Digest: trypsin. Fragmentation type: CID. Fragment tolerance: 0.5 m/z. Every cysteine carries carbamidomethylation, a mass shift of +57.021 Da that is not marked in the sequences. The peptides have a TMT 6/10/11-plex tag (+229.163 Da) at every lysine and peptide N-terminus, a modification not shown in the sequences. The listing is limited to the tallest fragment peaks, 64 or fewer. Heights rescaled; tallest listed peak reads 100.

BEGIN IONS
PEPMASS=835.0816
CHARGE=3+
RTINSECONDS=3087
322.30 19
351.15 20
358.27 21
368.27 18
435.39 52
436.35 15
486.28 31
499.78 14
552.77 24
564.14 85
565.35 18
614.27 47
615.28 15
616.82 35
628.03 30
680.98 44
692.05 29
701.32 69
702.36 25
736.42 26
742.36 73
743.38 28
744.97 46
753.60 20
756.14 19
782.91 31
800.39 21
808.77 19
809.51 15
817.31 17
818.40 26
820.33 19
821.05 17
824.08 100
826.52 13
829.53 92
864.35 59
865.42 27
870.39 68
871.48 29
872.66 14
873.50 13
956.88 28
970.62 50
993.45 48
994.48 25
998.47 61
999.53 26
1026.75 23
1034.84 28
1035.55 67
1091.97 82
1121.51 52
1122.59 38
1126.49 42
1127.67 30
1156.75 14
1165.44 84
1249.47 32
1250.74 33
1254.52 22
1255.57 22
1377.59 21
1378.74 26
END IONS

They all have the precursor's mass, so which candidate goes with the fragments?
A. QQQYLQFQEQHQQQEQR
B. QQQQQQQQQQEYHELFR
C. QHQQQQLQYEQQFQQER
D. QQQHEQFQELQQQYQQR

B - QQQQQQQQQQEYHELFR. Matched b and y ions stand at 6 for A, 24 for B, 5 for C and 5 for D.

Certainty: 99%
Identified fragments: {"435.39": "y3 +LFR", "564.14": "y4 +E", "701.32": "y5 +H", "351.15": "y5++", "864.35": "y6 +Y", "993.45": "y7 +E", "1121.51": "y8 +Q", "1249.47": "y9 +Q", "1377.59": "y10 +Q", "753.60": "y11++ +Q", "817.31": "y12++ +Q", "358.27": "b1 +Q", "486.28": "b2 +Q", "614.27": "b3 +Q", "742.36": "b4 +Q", "870.39": "b5 +Q", "998.47": "b6 +Q", "1126.49": "b7 +Q", "1254.52": "b8 +Q", "628.03": "b8++", "692.05": "b9++ +Q", "756.14": "b10++ +Q", "820.33": "b11++ +E", "970.62": "b13++ +YH", "1034.84": "b14++ +E", "1091.97": "b15++ +L", "1165.44": "b16++ +F", "436.35": "y3 isotope", "615.28": "b3 isotope", "702.36": "y5 isotope", "743.38": "b4 isotope", "865.42": "y6 isotope", "871.48": "b5 isotope", "994.48": "y7 isotope", "999.53": "b6 isotope", "1122.59": "y8 isotope", "1127.67": "b7 isotope", "1255.57": "b8 isotope"}